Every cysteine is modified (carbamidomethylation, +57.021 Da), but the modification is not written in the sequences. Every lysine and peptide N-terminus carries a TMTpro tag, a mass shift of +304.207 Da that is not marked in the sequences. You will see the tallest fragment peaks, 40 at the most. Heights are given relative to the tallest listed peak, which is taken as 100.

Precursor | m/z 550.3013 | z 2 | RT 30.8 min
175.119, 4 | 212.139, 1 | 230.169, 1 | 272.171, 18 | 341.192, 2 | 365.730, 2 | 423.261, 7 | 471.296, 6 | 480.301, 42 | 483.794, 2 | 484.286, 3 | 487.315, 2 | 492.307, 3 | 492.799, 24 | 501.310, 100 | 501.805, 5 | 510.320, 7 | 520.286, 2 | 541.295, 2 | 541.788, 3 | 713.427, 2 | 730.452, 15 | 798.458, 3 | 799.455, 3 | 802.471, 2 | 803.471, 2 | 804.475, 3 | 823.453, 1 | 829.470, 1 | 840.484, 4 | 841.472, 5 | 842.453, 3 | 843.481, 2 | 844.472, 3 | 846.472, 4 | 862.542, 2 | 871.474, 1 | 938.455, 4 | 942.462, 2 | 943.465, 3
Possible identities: unidentified
Observed mass: 1098.588 Da

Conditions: The sample originates from Homo sapiens. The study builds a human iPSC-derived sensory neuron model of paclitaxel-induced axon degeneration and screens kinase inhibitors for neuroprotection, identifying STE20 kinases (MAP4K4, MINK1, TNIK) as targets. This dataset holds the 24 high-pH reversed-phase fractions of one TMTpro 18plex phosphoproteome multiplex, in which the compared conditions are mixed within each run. Experimental condition: run type: fraction series; extract: Fe-NTA phosphopeptide enrichment; fraction: 4. Digestion: trypsin. Instrument: Orbitrap Ascend; fragmentation: HCD.